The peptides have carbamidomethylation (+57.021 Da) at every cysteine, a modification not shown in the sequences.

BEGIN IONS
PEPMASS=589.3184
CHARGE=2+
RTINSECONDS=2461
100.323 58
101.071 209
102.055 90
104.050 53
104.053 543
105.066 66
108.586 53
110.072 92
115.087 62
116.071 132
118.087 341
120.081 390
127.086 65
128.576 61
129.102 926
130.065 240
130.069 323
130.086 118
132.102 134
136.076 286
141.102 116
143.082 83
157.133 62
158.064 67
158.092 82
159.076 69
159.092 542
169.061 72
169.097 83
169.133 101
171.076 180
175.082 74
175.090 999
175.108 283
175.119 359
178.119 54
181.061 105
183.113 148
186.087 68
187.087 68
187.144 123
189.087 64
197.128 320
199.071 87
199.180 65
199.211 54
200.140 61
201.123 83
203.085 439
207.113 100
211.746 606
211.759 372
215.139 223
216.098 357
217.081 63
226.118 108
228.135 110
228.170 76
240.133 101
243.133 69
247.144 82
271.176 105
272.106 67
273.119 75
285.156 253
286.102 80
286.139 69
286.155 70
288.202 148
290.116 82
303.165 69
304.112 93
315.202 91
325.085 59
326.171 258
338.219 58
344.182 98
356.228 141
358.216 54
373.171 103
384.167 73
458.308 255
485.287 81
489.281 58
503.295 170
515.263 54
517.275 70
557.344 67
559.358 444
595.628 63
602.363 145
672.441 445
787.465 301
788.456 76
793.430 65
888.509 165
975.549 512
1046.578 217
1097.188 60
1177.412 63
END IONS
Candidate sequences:
#1 MASTDLTGILR, probability 0.99
Calculated monoisotopic mass: 1176.6173 Da
Cleavages seen: 9 of 10
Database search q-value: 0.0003
Observed mass: 1176.622 Da
Marked peaks: [(104.053, "imm M"), (158.092, "y1-NH3"), (175.090, "a2"), (175.119, "y1"), (203.085, "b2"), (271.176, "y2-NH3"), (272.106, "b3-H2O"), (286.102, "internal-STD-H2O"), (288.202, "y2"), (290.116, "b3"), (304.112, "internal-STD"), (458.308, "y4"), (559.358, "y5"), (672.441, "y6"), (787.465, "y7"), (888.509, "y8"), (975.549, "y9"), (1046.578, "y10")]

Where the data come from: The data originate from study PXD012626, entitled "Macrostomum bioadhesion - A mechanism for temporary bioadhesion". Sample species: Macrostomum lignano. Recorded for this sample: strain: DV1. Peptides were produced with trypsin as the protease. The peptide ions were fragmented by HCD; the mass spectrometer was Q Exactive.